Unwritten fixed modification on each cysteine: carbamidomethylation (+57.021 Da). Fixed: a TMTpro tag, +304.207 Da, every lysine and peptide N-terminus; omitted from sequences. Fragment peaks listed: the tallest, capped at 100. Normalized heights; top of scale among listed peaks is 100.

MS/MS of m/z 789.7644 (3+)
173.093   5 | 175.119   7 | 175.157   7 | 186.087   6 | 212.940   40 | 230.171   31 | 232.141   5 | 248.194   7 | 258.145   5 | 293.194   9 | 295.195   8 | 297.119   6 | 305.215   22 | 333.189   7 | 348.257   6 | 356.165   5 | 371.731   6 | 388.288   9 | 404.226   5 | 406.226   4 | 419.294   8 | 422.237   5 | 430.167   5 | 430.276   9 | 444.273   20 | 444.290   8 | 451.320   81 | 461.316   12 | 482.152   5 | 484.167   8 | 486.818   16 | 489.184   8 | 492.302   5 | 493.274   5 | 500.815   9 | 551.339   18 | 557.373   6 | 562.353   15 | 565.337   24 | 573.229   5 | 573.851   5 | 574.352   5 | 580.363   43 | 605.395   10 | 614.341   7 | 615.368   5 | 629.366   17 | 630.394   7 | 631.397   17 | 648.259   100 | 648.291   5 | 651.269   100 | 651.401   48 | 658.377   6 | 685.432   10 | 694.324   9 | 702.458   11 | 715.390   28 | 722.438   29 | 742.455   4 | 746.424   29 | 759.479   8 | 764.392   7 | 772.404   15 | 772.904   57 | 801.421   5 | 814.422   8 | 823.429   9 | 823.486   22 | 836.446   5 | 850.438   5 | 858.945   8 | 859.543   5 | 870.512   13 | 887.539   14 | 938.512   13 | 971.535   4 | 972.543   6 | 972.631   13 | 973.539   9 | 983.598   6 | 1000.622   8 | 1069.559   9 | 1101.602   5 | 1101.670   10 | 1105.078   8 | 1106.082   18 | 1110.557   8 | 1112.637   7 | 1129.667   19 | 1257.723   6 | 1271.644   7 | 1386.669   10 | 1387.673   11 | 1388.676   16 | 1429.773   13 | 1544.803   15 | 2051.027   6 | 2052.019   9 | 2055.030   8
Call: RLQGQLEQGDDTAAEK [near certain]
Modifications: only the fixed ones | Elemental formula: C87[13C]14H169N25[15N]4O35 | Theoretical neutral mass: 2366.2687 Da | Matched intensity: 49% | Order taken from the database: L2-Q3, G9-D10
Identified fragments: y1+ at 451.320 | b11++ at 772.904 | y3+ at 651.401 | y2+ at 580.363 | y4+ at 722.438 | b10++ at 715.390 | b7++ at 565.337 | intact tag at 305.215 | y5+ at 823.486 | b5++ at 444.273 | b7+ at 1129.667 | b8++ at 629.366 | y2-H2O+ at 562.353 | b11+ at 1544.803 | b5+ at 887.539 | a6+ at 972.631 | b5-NH3+ at 870.512 | y6+ at 938.512 | b10+ at 1429.773 | b1+ at 461.316 | b3+ at 702.458 | a7+ at 1101.670 | b3-NH3+ at 685.432 | b6++ at 500.815 | b12++ at 823.429 | b4+ at 759.479 | b12-H2O++ at 814.422 | b6+ at 1000.622 | b13++ at 858.945 | y8+ at 1110.557 | b11-NH3++ at 764.392 | b7-NH3+ at 1112.637 | b6-NH3+ at 983.598 | internal QG at 186.087 | b4-NH3++ at 371.731 | b8+ at 1257.723 | b2-NH3+ at 557.373 | b6-NH3++ at 492.302 | internal TA at 173.093 | b13-NH3++ at 850.438 | a5+ at 859.543 | b4-NH3+ at 742.455

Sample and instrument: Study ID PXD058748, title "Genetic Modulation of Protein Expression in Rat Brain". Sample origin: Rattus norvegicus. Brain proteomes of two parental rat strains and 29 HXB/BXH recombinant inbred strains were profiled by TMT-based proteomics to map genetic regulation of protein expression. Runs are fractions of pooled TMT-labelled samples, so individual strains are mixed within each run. Recorded for this sample: material: whole brain. Proteolysis: trypsin. Setup: Orbitrap Fusion, HCD.